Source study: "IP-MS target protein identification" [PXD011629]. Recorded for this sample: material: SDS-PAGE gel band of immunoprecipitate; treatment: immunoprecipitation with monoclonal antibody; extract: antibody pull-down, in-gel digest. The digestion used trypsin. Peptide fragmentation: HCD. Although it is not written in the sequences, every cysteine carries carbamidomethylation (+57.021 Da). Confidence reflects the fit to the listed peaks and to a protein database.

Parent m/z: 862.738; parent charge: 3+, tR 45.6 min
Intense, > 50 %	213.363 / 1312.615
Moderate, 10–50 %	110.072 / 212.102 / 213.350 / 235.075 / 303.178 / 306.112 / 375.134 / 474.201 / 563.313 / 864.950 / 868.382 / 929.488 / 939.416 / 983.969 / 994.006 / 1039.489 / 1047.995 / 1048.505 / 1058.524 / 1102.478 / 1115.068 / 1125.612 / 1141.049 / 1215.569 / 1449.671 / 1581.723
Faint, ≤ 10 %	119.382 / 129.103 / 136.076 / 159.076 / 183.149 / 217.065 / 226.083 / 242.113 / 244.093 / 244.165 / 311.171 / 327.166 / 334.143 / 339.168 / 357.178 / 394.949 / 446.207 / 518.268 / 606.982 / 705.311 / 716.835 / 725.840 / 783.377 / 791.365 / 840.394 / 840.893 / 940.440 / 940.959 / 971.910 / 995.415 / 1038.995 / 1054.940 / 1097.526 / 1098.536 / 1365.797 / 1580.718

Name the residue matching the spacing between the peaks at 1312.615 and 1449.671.
Gap of 137.056 observed, consistent with residue mass 137.059 for histidine (H).

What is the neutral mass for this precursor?
M = (m/z − 1.00728) × 3 = 2585.192 Da.

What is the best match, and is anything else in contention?
SAM[+15.9949]SVQSSLVMHPIYAYGSEEQR (confidence 0.99)

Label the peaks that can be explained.
303.178 is y2, 705.311 is y6, 868.382 is y7, 939.416 is y8, 1102.478 is y9, 1215.569 is y10, 1312.615 is y11, 1449.671 is y12, 1580.718 is y13, 840.394 is y14^2, 940.440 is y16^2, 983.969 is y17^2, 1047.995 is y18^2, 1097.526 is y19^2, 1141.049 is y20^2, 159.076 is b2, 306.112 is b3, 716.835 is y12-NH3^2, 1038.995 is y18-H2O^2, 1039.489 is y18-NH3^2, 242.113 is b3-CH4SO, 375.134 is b4-H2O, 474.201 is b5-H2O, 217.065 is internal M[+15.9949]S-H2O, 235.075 is internal M[+15.9949]S, 334.143 is internal M[+15.9949]SV, 110.072 is imm. H, 136.076 is imm. Y, 840.893 is y14^2 M+1, 1048.505 is y18^2 M+1

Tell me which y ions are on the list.
y2, y6, y7, y8, y9, y10, y11, y12, y13, y14, y16, y17, y18, y19 and y20.

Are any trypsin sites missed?
There are none.